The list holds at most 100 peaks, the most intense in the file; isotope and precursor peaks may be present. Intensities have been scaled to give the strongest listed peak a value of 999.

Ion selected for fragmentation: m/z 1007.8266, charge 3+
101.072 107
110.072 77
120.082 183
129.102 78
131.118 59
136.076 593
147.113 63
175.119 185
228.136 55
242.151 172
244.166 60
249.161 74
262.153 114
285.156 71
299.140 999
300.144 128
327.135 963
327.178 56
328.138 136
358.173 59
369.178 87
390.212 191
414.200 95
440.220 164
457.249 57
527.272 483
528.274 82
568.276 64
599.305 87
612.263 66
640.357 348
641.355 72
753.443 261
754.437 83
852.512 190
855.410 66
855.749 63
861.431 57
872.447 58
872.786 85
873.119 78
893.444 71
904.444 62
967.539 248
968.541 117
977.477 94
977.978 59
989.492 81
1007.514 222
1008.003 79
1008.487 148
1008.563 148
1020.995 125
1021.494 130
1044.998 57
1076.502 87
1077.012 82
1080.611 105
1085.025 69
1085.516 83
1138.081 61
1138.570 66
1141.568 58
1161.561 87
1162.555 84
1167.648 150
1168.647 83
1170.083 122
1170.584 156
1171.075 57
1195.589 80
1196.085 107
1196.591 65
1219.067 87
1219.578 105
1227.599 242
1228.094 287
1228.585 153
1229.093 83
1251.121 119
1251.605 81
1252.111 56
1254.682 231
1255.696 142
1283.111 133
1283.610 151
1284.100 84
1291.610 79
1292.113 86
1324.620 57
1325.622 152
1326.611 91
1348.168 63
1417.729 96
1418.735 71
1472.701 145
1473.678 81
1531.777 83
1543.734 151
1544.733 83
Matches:
  YYIQN(+0.98)GIQSFM(+15.99)QNYSSIDVLLHQSR - confident
Mods: deamidation on N5 and oxidation on M11; Elemental formula: C134H201N35O43S; Calculated monoisotopic mass: 3020.4338 Da; Intensity explained: 71%; Bond coverage: 21 of 24; Organism: Homo sapiens; Stretches of unproven order: F10-Q12
Fragment matches: 175.119 [y1]; 262.153 [y2]; 390.212 [y3]; 527.272 [y4]; 640.357 [y5]; 753.443 [y6]; 852.512 [y7]; 967.539 [y8]; 1080.611 [y9]; 1167.648 [y10]; 1254.682 [y11]; 1417.729 [y12]; 1531.777 [y13]; 977.477 [y16^2]; 1020.995 [y17^2]; 1085.025 [y18^2]; 1141.568 [y19^2]; 1170.083 [y20^2]; 1227.599 [y21^2]; 1291.610 [y22^2]; 1348.168 [y23^2]; 327.135 [b2]; 440.220 [b3]; 568.276 [b4]; 1076.502 [y18-17^2]; 1138.081 [y20-64^2]; 1161.561 [y20-17^2]; 1195.589 [y21-64^2]; 1219.067 [y21-17^2]; 1283.111 [y22-17^2]; 299.140 [a2]; 242.151 [int. IQ]; 414.200 [int. IQN(+0.98)G]; 101.072 [imm Q]; 110.072 [imm H]; 120.082 [imm F]; 136.076 [imm Y]; 300.144 [a2+i]; 328.138 [b2+i]; 528.274 [y4+i]; 641.355 [y5+i]; 968.541 [y8+i]; 977.978 [y16^2+i]; 1021.494 [y17^2+i]; 1077.012 [y18-17^2+i]; 1168.647 [y10+i]; 1170.584 [y20^2+i]; 1171.075 [y20^2+2i]; 1196.085 [y21-64^2+i]; 1196.591 [y21-64^2+2i]; 1219.578 [y21-17^2+i]; 1228.094 [y21^2+i]; 1283.610 [y22-17^2+i]; 1292.113 [y22^2+i]; 1418.735 [y12+i]

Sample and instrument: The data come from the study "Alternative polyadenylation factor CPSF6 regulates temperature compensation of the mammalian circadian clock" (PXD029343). Species sampled: Homo sapiens. The sample: strain: U-2 OS; material: cells. Protein digestion was performed with trypsin. Instrument: Q Exactive HF; fragmentation: HCD.